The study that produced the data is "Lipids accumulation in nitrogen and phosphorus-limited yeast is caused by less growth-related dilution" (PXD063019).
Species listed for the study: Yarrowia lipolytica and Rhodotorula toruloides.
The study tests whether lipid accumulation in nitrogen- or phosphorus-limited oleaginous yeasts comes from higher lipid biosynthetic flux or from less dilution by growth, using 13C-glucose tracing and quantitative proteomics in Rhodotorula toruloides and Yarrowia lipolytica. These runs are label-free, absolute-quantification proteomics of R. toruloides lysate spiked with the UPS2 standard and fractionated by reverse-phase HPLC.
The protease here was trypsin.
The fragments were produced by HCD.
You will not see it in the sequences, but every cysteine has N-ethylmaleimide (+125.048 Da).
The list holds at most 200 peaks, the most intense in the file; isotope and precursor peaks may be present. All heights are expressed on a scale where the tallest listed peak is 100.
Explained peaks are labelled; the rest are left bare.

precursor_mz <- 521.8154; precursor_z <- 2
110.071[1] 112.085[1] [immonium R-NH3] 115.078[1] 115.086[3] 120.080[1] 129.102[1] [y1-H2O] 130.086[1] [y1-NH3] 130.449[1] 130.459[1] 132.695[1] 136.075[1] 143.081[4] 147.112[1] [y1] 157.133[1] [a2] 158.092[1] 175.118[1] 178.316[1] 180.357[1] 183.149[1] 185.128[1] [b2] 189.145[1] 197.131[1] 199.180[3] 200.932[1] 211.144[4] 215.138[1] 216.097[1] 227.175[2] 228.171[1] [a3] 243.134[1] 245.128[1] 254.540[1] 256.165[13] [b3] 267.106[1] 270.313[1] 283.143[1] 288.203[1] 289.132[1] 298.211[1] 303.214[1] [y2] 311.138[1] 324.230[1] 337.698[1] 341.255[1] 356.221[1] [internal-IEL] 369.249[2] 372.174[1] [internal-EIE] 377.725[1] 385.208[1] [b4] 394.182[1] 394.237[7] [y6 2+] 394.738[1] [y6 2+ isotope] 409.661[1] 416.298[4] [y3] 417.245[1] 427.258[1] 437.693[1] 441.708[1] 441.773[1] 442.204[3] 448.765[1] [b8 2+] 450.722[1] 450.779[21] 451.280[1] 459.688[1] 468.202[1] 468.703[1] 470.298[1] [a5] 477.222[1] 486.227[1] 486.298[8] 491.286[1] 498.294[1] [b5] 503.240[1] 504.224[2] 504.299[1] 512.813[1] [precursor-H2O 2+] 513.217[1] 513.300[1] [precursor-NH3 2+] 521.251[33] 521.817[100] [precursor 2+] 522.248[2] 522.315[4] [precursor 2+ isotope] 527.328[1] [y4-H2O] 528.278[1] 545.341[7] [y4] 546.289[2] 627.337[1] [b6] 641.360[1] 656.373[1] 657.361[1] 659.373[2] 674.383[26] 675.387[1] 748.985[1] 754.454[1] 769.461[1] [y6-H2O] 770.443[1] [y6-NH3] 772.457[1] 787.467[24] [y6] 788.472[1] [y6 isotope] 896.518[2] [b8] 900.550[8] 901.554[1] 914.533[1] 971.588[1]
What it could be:
1. IAAEIELRK | 0.90
2. AIAEIELRK | 0.10
Theoretical neutral mass: 1041.6182 Da
Precursor mass error: -1.9 ppm
From protein: Zinc finger, C6HC-type protein (Rt10032_c11g4558, A0A511KJI3)
Protein's organism: Rhodotorula toruloides
Precursor neutral mass: 1041.616 Da